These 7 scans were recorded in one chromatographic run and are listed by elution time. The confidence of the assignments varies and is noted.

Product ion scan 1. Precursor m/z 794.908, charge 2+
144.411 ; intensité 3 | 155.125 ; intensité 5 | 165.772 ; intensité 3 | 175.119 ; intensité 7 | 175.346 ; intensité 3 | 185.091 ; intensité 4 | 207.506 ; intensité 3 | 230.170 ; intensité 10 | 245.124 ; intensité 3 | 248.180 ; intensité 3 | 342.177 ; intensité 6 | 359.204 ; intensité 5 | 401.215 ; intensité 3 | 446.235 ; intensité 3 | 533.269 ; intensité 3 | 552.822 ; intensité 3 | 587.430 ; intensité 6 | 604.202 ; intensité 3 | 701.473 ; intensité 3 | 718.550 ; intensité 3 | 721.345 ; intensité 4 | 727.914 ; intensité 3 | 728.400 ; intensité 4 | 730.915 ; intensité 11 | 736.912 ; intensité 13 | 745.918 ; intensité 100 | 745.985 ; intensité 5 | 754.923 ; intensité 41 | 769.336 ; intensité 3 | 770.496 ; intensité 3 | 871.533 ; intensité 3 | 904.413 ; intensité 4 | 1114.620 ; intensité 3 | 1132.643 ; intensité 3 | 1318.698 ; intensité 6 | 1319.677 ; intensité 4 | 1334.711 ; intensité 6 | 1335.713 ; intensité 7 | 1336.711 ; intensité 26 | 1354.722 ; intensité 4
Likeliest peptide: (+229.16)-K(+229.16)GGS(+79.97)TSSSPSR (prob. 95%)
Residues whose order the peaks leave open: T5-S6, P9-S10
What each peak is:
144.411 ; intensité 3 [none] | 155.125 ; intensité 5 [none] | 165.772 ; intensité 3 [none] | 175.119 ; intensité 7 [y1] | 175.346 ; intensité 3 [none] | 185.091 ; intensité 4 [int(SP)] | 207.506 ; intensité 3 [none] | 230.170 ; intensité 10 [intact tag] | 245.124 ; intensité 3 [y2-NH3] | 248.180 ; intensité 3 [none] | 342.177 ; intensité 6 [y3-NH3] | 359.204 ; intensité 5 [y3] | 401.215 ; intensité 3 [none] | 446.235 ; intensité 3 [y4] | 533.269 ; intensité 3 [y5] | 552.822 ; intensité 3 [none] | 587.430 ; intensité 6 [b1] | 604.202 ; intensité 3 [none] | 701.473 ; intensité 3 [b3] | 718.550 ; intensité 3 [none] | 721.345 ; intensité 4 [y7] | 727.914 ; intensité 3 [none] | 728.400 ; intensité 4 [none] | 730.915 ; intensité 11 [none] | 736.912 ; intensité 13 [none] | 745.918 ; intensité 100 [prec-H3PO4(2+)] | 745.985 ; intensité 5 [none] | 754.923 ; intensité 41 [none] | 769.336 ; intensité 3 [none] | 770.496 ; intensité 3 [b4-H3PO4] | 871.533 ; intensité 3 [b5-H3PO4] | 904.413 ; intensité 4 [y10-H3PO4] | 1114.620 ; intensité 3 [none] | 1132.643 ; intensité 3 [b8-H3PO4] | 1318.698 ; intensité 6 [none] | 1319.677 ; intensité 4 [none] | 1334.711 ; intensité 6 [none] | 1335.713 ; intensité 7 [none] | 1336.711 ; intensité 26 [none] | 1354.722 ; intensité 4 [none]

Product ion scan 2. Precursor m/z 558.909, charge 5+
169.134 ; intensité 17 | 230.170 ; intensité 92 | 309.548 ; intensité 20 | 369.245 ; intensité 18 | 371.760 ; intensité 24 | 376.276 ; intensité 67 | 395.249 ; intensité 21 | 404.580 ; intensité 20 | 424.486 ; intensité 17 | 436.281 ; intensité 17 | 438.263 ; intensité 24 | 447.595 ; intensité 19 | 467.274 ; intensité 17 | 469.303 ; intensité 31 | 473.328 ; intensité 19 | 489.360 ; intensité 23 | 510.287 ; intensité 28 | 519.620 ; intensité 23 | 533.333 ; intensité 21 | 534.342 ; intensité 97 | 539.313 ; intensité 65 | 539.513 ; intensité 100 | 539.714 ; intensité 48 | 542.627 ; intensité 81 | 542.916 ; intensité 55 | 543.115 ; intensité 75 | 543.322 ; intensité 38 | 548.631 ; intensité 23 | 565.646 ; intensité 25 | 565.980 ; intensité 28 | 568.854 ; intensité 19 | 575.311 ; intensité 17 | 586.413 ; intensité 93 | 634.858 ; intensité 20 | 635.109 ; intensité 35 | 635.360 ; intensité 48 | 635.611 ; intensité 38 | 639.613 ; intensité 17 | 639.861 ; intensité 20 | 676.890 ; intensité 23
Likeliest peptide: (+229.16)-RPNK(+229.16)QEESES(+79.97)PVERPLK(+229.16) (prob. 95%) / (+229.16)-RPNK(+229.16)QEES(+79.97)ESPVERPLK(+229.16) (prob. 5%)
Residues whose order the peaks leave open: R1-E6, S8-E9, P11-V12
What each peak is under the best match:
169.134 ; intensité 17 [none] | 230.170 ; intensité 92 [intact tag] | 309.548 ; intensité 20 [none] | 369.245 ; intensité 18 [none] | 371.760 ; intensité 24 [y4(2+)] | 376.276 ; intensité 67 [y1] | 395.249 ; intensité 21 [none] | 404.580 ; intensité 20 [b6(3+)] | 424.486 ; intensité 17 [none] | 436.281 ; intensité 17 [y5(2+)] | 438.263 ; intensité 24 [none] | 447.595 ; intensité 19 [b7(3+)] | 467.274 ; intensité 17 [none] | 469.303 ; intensité 31 [b4-NH3(2+)] | 473.328 ; intensité 19 [none] | 489.360 ; intensité 23 [y2] | 510.287 ; intensité 28 [none] | 519.620 ; intensité 23 [b9(3+)] | 533.333 ; intensité 21 [b5-NH3(2+)] | 534.342 ; intensité 97 [y7(2+)] | 539.313 ; intensité 65 [prec-H3PO4(5+)] | 539.513 ; intensité 100 [prec-H3PO4(5+) M+1] | 539.714 ; intensité 48 [prec-H3PO4(5+) M+2] | 542.627 ; intensité 81 [none] | 542.916 ; intensité 55 [none] | 543.115 ; intensité 75 [none] | 543.322 ; intensité 38 [none] | 548.631 ; intensité 23 [none] | 565.646 ; intensité 25 [none] | 565.980 ; intensité 28 [none] | 568.854 ; intensité 19 [y8-H3PO4(2+)] | 575.311 ; intensité 17 [none] | 586.413 ; intensité 93 [y3] | 634.858 ; intensité 20 [none] | 635.109 ; intensité 35 [none] | 635.360 ; intensité 48 [none] | 635.611 ; intensité 38 [none] | 639.613 ; intensité 17 [none] | 639.861 ; intensité 20 [none] | 676.890 ; intensité 23 [y10-H3PO4(2+)]

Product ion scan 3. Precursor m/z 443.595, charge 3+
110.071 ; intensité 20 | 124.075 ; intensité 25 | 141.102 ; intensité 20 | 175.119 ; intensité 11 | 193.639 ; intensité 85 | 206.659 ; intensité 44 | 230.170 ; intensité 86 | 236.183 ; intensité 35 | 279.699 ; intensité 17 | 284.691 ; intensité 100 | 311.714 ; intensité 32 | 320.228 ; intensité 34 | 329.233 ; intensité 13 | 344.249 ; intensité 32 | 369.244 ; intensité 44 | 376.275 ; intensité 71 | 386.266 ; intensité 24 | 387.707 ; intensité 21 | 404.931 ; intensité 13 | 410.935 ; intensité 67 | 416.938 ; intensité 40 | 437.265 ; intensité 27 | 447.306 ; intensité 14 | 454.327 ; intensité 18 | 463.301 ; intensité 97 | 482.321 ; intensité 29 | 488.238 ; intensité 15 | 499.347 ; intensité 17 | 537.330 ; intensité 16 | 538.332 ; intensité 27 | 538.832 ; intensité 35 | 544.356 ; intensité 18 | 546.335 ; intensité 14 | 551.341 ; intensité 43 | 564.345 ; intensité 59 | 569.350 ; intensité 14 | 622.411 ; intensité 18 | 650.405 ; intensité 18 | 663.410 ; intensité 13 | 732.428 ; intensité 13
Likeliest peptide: (+229.16)-RLS(+79.97)VTSK(+229.16) (prob. 98%)
Residues whose order the peaks leave open: none
What each peak is:
110.071 ; intensité 20 [none] | 124.075 ; intensité 25 [none] | 141.102 ; intensité 20 [none] | 175.119 ; intensité 11 [none] | 193.639 ; intensité 85 [b1(2+)] | 206.659 ; intensité 44 [none] | 230.170 ; intensité 86 [none] | 236.183 ; intensité 35 [none] | 279.699 ; intensité 17 [none] | 284.691 ; intensité 100 [b3-H3PO4(2+)] | 311.714 ; intensité 32 [none] | 320.228 ; intensité 34 [none] | 329.233 ; intensité 13 [none] | 344.249 ; intensité 32 [none] | 369.244 ; intensité 44 [none] | 376.275 ; intensité 71 [y1] | 386.266 ; intensité 24 [b1] | 387.707 ; intensité 21 [none] | 404.931 ; intensité 13 [none] | 410.935 ; intensité 67 [prec-H3PO4(3+)] | 416.938 ; intensité 40 [none] | 437.265 ; intensité 27 [none] | 447.306 ; intensité 14 [none] | 454.327 ; intensité 18 [none] | 463.301 ; intensité 97 [y2] | 482.321 ; intensité 29 [b2-NH3] | 488.238 ; intensité 15 [none] | 499.347 ; intensité 17 [b2] | 537.330 ; intensité 16 [none] | 538.332 ; intensité 27 [none] | 538.832 ; intensité 35 [none] | 544.356 ; intensité 18 [none] | 546.335 ; intensité 14 [y3-H2O] | 551.341 ; intensité 43 [none] | 564.345 ; intensité 59 [y3] | 569.350 ; intensité 14 [none] | 622.411 ; intensité 18 [none] | 650.405 ; intensité 18 [none] | 663.410 ; intensité 13 [y4] | 732.428 ; intensité 13 [y5-H3PO4]

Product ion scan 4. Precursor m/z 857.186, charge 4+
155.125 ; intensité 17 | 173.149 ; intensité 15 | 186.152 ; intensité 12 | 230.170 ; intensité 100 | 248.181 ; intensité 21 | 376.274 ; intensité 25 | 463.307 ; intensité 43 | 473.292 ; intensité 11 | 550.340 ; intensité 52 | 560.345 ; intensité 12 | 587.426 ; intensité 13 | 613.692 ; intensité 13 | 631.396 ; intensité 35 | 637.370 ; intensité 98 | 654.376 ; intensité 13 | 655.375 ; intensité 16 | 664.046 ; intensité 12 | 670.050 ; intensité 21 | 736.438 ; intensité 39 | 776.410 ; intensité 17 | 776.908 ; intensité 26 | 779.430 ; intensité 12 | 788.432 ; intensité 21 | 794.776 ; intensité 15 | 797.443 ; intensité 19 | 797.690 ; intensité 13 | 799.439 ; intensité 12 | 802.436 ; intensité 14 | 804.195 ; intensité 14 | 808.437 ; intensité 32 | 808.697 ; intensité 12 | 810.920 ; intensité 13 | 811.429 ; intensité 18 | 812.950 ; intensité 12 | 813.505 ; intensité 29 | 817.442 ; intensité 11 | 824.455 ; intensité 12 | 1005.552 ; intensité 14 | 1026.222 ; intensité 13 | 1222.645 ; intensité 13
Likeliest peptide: (+229.16)-ERPVQS(+79.97)LK(+229.16)TSRDTS(+79.97)PSSGSAVSSSK(+229.16) (prob. 20%) / (+229.16)-ERPVQSLK(+229.16)TS(+79.97)RDTS(+79.97)PSSGSAVSSSK(+229.16) (prob. 15%) / (+229.16)-ERPVQSLK(+229.16)T(+79.97)SRDTS(+79.97)PSSGSAVSSSK(+229.16) (prob. 10%) / (+229.16)-ERPVQSLK(+229.16)TSRDT(+79.97)S(+79.97)PSSGSAVSSSK(+229.16) (prob. 10%) / other (prob. 45%)
What each peak is under the best match:
155.125 ; intensité 17 [none] | 173.149 ; intensité 15 [none] | 186.152 ; intensité 12 [none] | 230.170 ; intensité 100 [intact tag] | 248.181 ; intensité 21 [none] | 376.274 ; intensité 25 [y1] | 463.307 ; intensité 43 [y2] | 473.292 ; intensité 11 [none] | 550.340 ; intensité 52 [y3] | 560.345 ; intensité 12 [none] | 587.426 ; intensité 13 [none] | 613.692 ; intensité 13 [none] | 631.396 ; intensité 35 [none] | 637.370 ; intensité 98 [y4] | 654.376 ; intensité 13 [none] | 655.375 ; intensité 16 [none] | 664.046 ; intensité 12 [none] | 670.050 ; intensité 21 [none] | 736.438 ; intensité 39 [y5] | 776.410 ; intensité 17 [none] | 776.908 ; intensité 26 [none] | 779.430 ; intensité 12 [none] | 788.432 ; intensité 21 [none] | 794.776 ; intensité 15 [none] | 797.443 ; intensité 19 [none] | 797.690 ; intensité 13 [none] | 799.439 ; intensité 12 [none] | 802.436 ; intensité 14 [none] | 804.195 ; intensité 14 [none] | 808.437 ; intensité 32 [none] | 808.697 ; intensité 12 [none] | 810.920 ; intensité 13 [none] | 811.429 ; intensité 18 [none] | 812.950 ; intensité 12 [none] | 813.505 ; intensité 29 [none] | 817.442 ; intensité 11 [none] | 824.455 ; intensité 12 [none] | 1005.552 ; intensité 14 [none] | 1026.222 ; intensité 13 [none] | 1222.645 ; intensité 13 [y11]

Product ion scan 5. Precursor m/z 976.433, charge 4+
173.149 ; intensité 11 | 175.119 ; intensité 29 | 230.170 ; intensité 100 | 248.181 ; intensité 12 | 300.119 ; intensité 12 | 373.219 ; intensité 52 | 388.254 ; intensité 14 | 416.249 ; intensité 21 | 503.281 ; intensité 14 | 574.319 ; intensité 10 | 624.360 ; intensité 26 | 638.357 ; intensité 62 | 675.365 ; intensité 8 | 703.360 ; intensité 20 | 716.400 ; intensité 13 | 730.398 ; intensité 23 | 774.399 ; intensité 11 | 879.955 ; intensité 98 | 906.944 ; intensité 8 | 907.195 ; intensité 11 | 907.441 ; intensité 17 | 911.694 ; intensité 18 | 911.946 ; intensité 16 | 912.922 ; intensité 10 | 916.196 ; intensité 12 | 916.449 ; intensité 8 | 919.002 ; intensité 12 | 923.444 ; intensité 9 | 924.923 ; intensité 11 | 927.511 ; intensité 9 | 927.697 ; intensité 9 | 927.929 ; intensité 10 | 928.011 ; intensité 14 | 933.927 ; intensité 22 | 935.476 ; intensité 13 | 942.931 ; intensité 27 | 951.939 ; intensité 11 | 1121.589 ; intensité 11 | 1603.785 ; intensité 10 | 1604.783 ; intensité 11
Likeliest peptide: (+229.16)-WSAEASGK(+229.16)PSPSDPGSGTATM(+15.99)MNS(+79.97)SSRGSS(+79.97)PTR (prob. 15%) / (+229.16)-WSAEASGK(+229.16)PSPSDPGS(+79.97)GTATM(+15.99)MNSSSRGSS(+79.97)PTR (prob. 15%) / (+229.16)-WSAEASGK(+229.16)PSPSDPGSGT(+79.97)ATM(+15.99)MNSSSRGSS(+79.97)PTR (prob. 10%) / (+229.16)-WSAEASGK(+229.16)PSPSDPGSGTAT(+79.97)M(+15.99)MNSSSRGSS(+79.97)PTR (prob. 10%) / other (prob. 50%)
What each peak is under the best match:
173.149 ; intensité 11 [none] | 175.119 ; intensité 29 [y1] | 230.170 ; intensité 100 [intact tag] | 248.181 ; intensité 12 [none] | 300.119 ; intensité 12 [int(PSD)] | 373.219 ; intensité 52 [y3] | 388.254 ; intensité 14 [a1] | 416.249 ; intensité 21 [b1] | 503.281 ; intensité 14 [b2] | 574.319 ; intensité 10 [b3] | 624.360 ; intensité 26 [none] | 638.357 ; intensité 62 [b8(2+)] | 675.365 ; intensité 8 [a4] | 703.360 ; intensité 20 [b4] | 716.400 ; intensité 13 [none] | 730.398 ; intensité 23 [b10(2+)] | 774.399 ; intensité 11 [b5] | 879.955 ; intensité 98 [b13(2+)] | 906.944 ; intensité 8 [none] | 907.195 ; intensité 11 [none] | 907.441 ; intensité 17 [none] | 911.694 ; intensité 18 [none] | 911.946 ; intensité 16 [none] | 912.922 ; intensité 10 [none] | 916.196 ; intensité 12 [none] | 916.449 ; intensité 8 [none] | 919.002 ; intensité 12 [none] | 923.444 ; intensité 9 [none] | 924.923 ; intensité 11 [none] | 927.511 ; intensité 9 [none] | 927.697 ; intensité 9 [none] | 927.929 ; intensité 10 [none] | 928.011 ; intensité 14 [none] | 933.927 ; intensité 22 [none] | 935.476 ; intensité 13 [none] | 942.931 ; intensité 27 [none] | 951.939 ; intensité 11 [prec-H3PO4(4+)] | 1121.589 ; intensité 11 [none] | 1603.785 ; intensité 10 [none] | 1604.783 ; intensité 11 [none]

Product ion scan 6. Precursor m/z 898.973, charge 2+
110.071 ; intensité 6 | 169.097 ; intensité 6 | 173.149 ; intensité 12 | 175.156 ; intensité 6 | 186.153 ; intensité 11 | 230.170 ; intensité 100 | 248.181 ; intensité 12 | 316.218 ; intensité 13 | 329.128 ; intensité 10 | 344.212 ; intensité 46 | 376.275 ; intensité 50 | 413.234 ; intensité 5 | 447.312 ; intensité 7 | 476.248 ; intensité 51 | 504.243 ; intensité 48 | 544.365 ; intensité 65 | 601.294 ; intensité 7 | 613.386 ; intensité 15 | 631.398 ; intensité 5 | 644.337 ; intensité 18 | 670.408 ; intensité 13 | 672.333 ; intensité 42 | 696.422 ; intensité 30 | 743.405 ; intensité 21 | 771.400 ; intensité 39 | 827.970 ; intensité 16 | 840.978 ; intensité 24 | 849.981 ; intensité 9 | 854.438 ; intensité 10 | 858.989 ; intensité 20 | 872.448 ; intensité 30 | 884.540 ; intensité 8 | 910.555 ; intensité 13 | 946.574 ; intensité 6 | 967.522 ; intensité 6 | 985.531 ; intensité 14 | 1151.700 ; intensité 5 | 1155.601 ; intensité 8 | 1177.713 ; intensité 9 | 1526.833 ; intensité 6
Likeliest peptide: (+229.16)-NC(+57.02)PAVTLTS(+79.97)PAK(+229.16) (prob. 70%) / (+229.16)-NC(+57.02)PAVTLT(+79.97)SPAK(+229.16) (prob. 25%)
What each peak is under the best match:
110.071 ; intensité 6 [none] | 169.097 ; intensité 6 [int(PA)] | 173.149 ; intensité 12 [none] | 175.156 ; intensité 6 [none] | 186.153 ; intensité 11 [none] | 230.170 ; intensité 100 [intact tag] | 248.181 ; intensité 12 [none] | 316.218 ; intensité 13 [a1] | 329.128 ; intensité 10 [int(C(+57.02)PA)] | 344.212 ; intensité 46 [b1] | 376.275 ; intensité 50 [y1] | 413.234 ; intensité 5 [none] | 447.312 ; intensité 7 [y2] | 476.248 ; intensité 51 [a2] | 504.243 ; intensité 48 [b2] | 544.365 ; intensité 65 [y3] | 601.294 ; intensité 7 [b3] | 613.386 ; intensité 15 [y4-H3PO4] | 631.398 ; intensité 5 [none] | 644.337 ; intensité 18 [a4] | 670.408 ; intensité 13 [none] | 672.333 ; intensité 42 [b4] | 696.422 ; intensité 30 [none] | 743.405 ; intensité 21 [a5] | 771.400 ; intensité 39 [b5] | 827.970 ; intensité 16 [none] | 840.978 ; intensité 24 [none] | 849.981 ; intensité 9 [prec-H3PO4(2+)] | 854.438 ; intensité 10 [b6-H2O] | 858.989 ; intensité 20 [none] | 872.448 ; intensité 30 [b6] | 884.540 ; intensité 8 [none] | 910.555 ; intensité 13 [none] | 946.574 ; intensité 6 [none] | 967.522 ; intensité 6 [b7-H2O] | 985.531 ; intensité 14 [b7] | 1151.700 ; intensité 5 [none] | 1155.601 ; intensité 8 [b9-H3PO4] | 1177.713 ; intensité 9 [none] | 1526.833 ; intensité 6 [none]

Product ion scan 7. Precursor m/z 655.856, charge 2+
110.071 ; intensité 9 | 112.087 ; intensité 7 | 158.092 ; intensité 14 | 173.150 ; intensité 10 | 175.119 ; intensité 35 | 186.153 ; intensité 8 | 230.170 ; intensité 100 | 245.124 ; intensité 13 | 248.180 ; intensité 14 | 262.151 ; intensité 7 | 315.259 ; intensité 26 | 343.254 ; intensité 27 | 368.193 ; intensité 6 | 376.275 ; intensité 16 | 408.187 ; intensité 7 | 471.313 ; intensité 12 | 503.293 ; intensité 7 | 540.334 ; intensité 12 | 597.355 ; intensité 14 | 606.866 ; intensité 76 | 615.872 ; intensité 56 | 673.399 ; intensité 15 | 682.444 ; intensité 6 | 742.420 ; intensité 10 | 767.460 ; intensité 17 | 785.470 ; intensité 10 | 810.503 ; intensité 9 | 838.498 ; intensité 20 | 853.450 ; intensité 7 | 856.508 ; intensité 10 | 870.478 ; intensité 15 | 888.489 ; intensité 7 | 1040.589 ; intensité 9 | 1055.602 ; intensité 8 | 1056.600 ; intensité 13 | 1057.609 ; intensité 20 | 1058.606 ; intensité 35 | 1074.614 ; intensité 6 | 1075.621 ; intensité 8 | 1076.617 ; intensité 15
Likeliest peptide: (+229.16)-IQS(+79.97)GLGALSR (prob. 99%)
Residues whose order the peaks leave open: G4-L5, G6-L8
What each peak is:
110.071 ; intensité 9 [none] | 112.087 ; intensité 7 [immonium R-NH3] | 158.092 ; intensité 14 [y1-NH3] | 173.150 ; intensité 10 [none] | 175.119 ; intensité 35 [y1] | 186.153 ; intensité 8 [none] | 230.170 ; intensité 100 [intact tag] | 245.124 ; intensité 13 [y2-NH3] | 248.180 ; intensité 14 [none] | 262.151 ; intensité 7 [y2] | 315.259 ; intensité 26 [a1] | 343.254 ; intensité 27 [b1] | 368.193 ; intensité 6 [none] | 376.275 ; intensité 16 [none] | 408.187 ; intensité 7 [none] | 471.313 ; intensité 12 [b2] | 503.293 ; intensité 7 [y5] | 540.334 ; intensité 12 [b3-H3PO4] | 597.355 ; intensité 14 [b4-H3PO4] | 606.866 ; intensité 76 [prec-H3PO4(2+)] | 615.872 ; intensité 56 [none] | 673.399 ; intensité 15 [y7] | 682.444 ; intensité 6 [none] | 742.420 ; intensité 10 [y8-H3PO4] | 767.460 ; intensité 17 [b6-H3PO4] | 785.470 ; intensité 10 [none] | 810.503 ; intensité 9 [none] | 838.498 ; intensité 20 [b7-H3PO4] | 853.450 ; intensité 7 [none] | 856.508 ; intensité 10 [none] | 870.478 ; intensité 15 [y9-H3PO4] | 888.489 ; intensité 7 [none] | 1040.589 ; intensité 9 [none] | 1055.602 ; intensité 8 [none] | 1056.600 ; intensité 13 [none] | 1057.609 ; intensité 20 [none] | 1058.606 ; intensité 35 [none] | 1074.614 ; intensité 6 [none] | 1075.621 ; intensité 8 [none] | 1076.617 ; intensité 15 [none]

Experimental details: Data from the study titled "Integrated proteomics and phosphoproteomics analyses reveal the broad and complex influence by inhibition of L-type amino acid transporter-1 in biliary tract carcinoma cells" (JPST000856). Origin (species): Homo sapiens. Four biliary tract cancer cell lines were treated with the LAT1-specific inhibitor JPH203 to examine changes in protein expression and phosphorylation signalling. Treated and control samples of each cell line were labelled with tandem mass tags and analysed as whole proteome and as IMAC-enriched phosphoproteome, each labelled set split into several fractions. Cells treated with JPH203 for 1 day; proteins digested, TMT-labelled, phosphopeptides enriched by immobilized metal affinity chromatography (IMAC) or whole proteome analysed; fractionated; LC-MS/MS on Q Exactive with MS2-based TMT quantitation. The sample: strain: HuCCT1; material: biliary tract cancer cells; extract: IMAC phosphopeptide enrichment. Digestion of the proteins employed trypsin. These spectra were measured on Q Exactive.